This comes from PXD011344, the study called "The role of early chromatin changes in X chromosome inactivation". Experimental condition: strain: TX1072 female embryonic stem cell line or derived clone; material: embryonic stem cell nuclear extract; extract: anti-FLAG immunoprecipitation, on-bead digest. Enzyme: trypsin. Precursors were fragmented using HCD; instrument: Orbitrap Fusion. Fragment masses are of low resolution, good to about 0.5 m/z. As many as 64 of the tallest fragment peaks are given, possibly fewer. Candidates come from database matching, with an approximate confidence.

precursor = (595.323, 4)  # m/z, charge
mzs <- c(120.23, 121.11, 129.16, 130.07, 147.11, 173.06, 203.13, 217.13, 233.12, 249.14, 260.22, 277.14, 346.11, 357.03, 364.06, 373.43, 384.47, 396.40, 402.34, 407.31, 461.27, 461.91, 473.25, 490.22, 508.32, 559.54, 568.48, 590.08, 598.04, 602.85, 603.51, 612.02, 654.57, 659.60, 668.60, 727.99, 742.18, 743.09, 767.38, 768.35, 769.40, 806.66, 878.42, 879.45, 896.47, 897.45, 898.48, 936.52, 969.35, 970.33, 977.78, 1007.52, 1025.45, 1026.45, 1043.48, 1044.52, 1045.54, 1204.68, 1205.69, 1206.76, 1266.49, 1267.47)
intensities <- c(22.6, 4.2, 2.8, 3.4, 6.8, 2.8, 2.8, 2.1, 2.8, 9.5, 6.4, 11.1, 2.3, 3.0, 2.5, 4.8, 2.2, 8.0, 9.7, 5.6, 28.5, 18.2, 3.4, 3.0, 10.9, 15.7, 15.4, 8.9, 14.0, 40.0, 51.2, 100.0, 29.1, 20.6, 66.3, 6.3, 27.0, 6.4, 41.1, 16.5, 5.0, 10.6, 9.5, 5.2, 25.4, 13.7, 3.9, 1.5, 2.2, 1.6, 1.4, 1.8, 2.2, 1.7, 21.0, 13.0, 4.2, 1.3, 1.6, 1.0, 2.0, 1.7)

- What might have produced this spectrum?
  RPRPLSVDLTSIFESGDTFLK
Reliability: 99%

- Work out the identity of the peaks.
  147.11	y1
260.22	y2
407.31	y3
508.32	y4
767.38	y7
896.47	y8
1043.48	y9
461.27	b8++
568.48	b10++
612.02	b11++
668.60	b12++
742.18	b13++
130.07	y1-NH3
1025.45	y9-H2O
559.54	b10-H2O++
602.85	b11-H2O++
659.60	b12-H2O++
806.66	b14++ or b7
878.42	y8-H2O or b16++
120.23	F immonium
768.35	y7 iso1
897.45	y8 iso1
1026.45	y9-H2O iso1
1044.52	y9 iso1

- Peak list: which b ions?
  b8, b10, b11, b12 and b13.